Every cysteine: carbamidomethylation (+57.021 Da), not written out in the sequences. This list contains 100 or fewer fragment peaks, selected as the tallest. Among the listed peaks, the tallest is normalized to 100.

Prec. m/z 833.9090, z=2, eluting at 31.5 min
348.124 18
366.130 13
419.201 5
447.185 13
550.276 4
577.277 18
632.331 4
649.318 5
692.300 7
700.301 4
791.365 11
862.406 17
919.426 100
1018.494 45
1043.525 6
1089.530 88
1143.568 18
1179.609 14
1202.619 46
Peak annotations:
- 649.318: b8
- 919.426: y7
- 1018.494: y8
- 1089.530: y9
ID: APGPPTGAVM[+15.9949]QM[+15.9949]QPPR
Probability correct: 0.60
Close rivals: none
Measured neutral mass: 1665.803 Da

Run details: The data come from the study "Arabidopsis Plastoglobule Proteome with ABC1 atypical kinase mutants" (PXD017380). The sample analysed here came from Arabidopsis thaliana. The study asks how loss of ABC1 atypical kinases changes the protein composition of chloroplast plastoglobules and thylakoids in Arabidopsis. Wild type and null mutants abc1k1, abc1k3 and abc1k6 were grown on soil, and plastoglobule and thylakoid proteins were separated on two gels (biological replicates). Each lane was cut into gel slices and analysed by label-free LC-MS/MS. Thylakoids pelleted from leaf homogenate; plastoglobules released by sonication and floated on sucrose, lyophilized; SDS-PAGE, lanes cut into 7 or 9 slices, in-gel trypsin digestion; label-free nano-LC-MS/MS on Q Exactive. The sample: strain: Col-0; time: 2.5 weeks growth; medium: soil, 16 hour photoperiod. Enzyme used for proteolysis: trypsin. What were the spectra measured on? Q Exactive.